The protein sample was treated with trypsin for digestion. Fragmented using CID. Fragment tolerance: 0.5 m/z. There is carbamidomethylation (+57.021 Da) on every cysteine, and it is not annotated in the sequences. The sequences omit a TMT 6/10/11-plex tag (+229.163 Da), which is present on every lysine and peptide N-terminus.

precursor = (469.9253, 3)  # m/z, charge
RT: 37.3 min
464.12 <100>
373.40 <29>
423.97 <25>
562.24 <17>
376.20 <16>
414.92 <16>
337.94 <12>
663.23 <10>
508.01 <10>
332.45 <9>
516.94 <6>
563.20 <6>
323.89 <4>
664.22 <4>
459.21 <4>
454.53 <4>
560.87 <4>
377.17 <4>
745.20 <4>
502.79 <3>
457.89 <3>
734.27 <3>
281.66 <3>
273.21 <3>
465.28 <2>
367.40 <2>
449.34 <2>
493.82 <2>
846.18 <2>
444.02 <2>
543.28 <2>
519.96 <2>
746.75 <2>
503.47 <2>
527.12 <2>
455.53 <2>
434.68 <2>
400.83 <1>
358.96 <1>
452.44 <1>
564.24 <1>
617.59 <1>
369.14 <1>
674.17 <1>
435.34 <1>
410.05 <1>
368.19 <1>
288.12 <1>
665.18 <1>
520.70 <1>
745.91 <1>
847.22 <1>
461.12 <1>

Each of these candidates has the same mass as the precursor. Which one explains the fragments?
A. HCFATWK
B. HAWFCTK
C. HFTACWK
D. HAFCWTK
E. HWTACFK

Option A, HCFATWK.

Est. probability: 99%
Identified fragments:
376.20 → y1
562.24 → y2
281.66 → y2++
663.23 → y3
332.45 → y3++
734.27 → y4
337.94 → b3++
745.20 → b4
373.40 → b4++
846.18 → b5
423.97 → b5++
508.01 → b6-H2O++ or b6-NH3++
464.12 → precursor-H2O+++
377.17 → y1 M+1
563.20 → y2 M+1
664.22 → y3 M+1
847.22 → b5 M+1